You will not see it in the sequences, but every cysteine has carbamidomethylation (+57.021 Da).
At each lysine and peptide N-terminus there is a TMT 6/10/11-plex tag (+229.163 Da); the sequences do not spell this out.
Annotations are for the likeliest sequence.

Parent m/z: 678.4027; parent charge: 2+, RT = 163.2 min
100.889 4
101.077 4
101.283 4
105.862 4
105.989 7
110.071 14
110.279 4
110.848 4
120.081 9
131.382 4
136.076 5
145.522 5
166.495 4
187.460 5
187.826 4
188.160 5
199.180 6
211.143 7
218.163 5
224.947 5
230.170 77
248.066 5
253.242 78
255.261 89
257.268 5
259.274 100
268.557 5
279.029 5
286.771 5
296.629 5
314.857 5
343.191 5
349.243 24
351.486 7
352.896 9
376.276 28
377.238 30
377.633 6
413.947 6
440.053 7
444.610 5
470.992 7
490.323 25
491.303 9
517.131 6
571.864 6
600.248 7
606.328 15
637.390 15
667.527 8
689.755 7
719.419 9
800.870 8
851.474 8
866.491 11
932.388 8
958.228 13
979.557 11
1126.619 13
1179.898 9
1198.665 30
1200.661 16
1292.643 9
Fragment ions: 376.276 (y1 +K); 491.303 (y2 +D); 606.328 (y3 +D); 719.419 (y4 +I); 866.491 (y5 +F); 979.557 (y6 +I); 377.238 (b1 +F); 490.323 (b2 +I); 637.390 (b3 +F); 349.243 (a1); 120.081 (imm. F); 230.170 (tag ion)
Rank 1: FIFIDDK - high
Modified residues: only the fixed ones
Theoretical neutral mass: 1354.7902 Da
Error: +0.5 ppm
Species: Mytilus galloprovincialis
Measured neutral mass: 1354.791 Da
Order not shown by the fragments: none

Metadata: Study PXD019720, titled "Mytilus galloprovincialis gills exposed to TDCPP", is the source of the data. Sample species: Mytilus galloprovincialis. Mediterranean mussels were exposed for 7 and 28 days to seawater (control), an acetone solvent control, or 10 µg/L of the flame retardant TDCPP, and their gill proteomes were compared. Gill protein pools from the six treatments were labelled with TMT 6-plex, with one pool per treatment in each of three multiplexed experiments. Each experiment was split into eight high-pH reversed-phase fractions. Recorded for this sample: run type: fraction series; material: gills; mixed conditions: control, solvent control (acetone) and TDCPP 10 µg/L at 7 and 28 days; extract: high pH reversed-phase peptide fraction; fraction: fraction 6. Enzyme: trypsin. Acquisition instrument: LTQ Orbitrap Elite.